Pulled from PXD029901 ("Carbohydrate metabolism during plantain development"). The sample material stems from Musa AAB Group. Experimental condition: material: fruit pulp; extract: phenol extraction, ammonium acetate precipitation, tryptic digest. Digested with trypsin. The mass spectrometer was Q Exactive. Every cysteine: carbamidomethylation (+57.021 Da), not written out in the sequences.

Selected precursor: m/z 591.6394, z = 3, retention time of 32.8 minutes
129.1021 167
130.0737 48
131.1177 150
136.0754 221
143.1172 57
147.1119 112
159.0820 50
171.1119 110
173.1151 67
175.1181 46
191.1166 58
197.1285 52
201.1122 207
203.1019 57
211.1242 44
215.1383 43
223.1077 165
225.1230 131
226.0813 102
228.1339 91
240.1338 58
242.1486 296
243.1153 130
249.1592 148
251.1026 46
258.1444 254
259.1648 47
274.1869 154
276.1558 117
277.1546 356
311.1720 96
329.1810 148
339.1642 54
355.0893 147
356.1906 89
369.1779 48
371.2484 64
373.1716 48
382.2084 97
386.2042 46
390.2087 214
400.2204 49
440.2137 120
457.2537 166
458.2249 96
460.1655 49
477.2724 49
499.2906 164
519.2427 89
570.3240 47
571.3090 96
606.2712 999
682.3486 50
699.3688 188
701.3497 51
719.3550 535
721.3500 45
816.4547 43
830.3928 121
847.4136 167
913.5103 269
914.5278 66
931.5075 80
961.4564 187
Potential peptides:
  LQSAVAELNQISENEK [99%]
Modified residues: none
Formula: C74H125N21O29
Calculated mass: 1771.8952 Da
Mass error: +0.7 ppm
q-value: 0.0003
Measured neutral mass: 1771.896 Da
Order not fixed by the main ion series: L1-Q2, E13-N14
Peak identities: 606.27 [y5]; 719.36 [y6]; 242.15 [b2]; 258.14 [y2-18]; 699.37 [b7]; 961.46 [y8]; 129.10 [y1-18]; 847.41 [y7]; 499.29 [b5]; 329.18 [b3]; 225.12 [b2-17]; 830.39 [y7-17]; 276.16 [y2]; 147.11 [y1]; 171.11 [int. AV]; 382.21 [b4-18]; 458.22 [int. QISE]; 311.17 [b3-18]; 228.13 [int. LN]; 356.19 [int. LNQ]; 519.24 [y4]; 143.12 [int. AV-28]; 701.35 [y6-18]; 682.35 [b7-17]; 400.22 [b4]; 460.17 [int. SENE]; 373.17 [y3-17]; 570.32 [b6]; 386.20 [int. QSAV]